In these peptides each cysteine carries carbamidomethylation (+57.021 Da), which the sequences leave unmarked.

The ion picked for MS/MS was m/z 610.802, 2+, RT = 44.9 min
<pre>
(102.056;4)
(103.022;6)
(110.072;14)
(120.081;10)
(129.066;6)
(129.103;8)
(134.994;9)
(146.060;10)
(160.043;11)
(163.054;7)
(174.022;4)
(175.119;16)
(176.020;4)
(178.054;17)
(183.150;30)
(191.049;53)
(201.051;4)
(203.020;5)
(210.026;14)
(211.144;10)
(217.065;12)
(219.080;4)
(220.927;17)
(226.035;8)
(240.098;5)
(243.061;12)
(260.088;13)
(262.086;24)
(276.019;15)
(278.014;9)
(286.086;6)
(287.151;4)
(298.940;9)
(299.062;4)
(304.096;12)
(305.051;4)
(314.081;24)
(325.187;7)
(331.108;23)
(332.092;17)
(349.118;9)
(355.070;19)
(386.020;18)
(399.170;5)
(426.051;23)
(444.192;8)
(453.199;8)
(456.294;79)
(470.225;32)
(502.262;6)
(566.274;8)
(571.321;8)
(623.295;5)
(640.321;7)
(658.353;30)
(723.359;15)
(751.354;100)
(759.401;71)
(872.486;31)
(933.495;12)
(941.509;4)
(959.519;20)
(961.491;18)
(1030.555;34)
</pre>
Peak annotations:
- y1 +R, 175.119
- y4 +PLA, 456.294
- y5 +D, 571.321
- y6 +S, 658.353
- y7 +T, 759.401
- y8 +L, 872.486
- y9 +S, 959.519
- y10 +A, 1030.555
- b1 +[Carbamyl]-M[Oxidation], 191.049
- b2 +A, 262.086
- b3 +S, 349.118
- y9-H2O, 941.509
- b3-H2O, 331.108
- b4-H2O, 444.192
- a1, 163.054
- internal-PL-CO, 183.150
- internal-PL, 211.144
Rank 1: [Carbamyl]-M[Oxidation]ASLTSDPLAR
Probability correct: 0.99
Modifications: carbamylation on the N-terminus and oxidation on M1
Intensity explained: 44%
Bonds covered: 8 of 10
Source protein: Arginine-glutamic acid dipeptide repeats protein (RERE, Q9P2R6)
Precursor neutral mass: 1219.589 Da
Stretches of unproven order: P8-A10

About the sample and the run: Sample species: Homo sapiens. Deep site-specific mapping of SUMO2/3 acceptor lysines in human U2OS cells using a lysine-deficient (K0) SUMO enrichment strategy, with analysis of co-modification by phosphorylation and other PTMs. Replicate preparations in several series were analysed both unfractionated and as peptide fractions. Protein cleavage by trypsin. Ion dissociation was performed by HCD.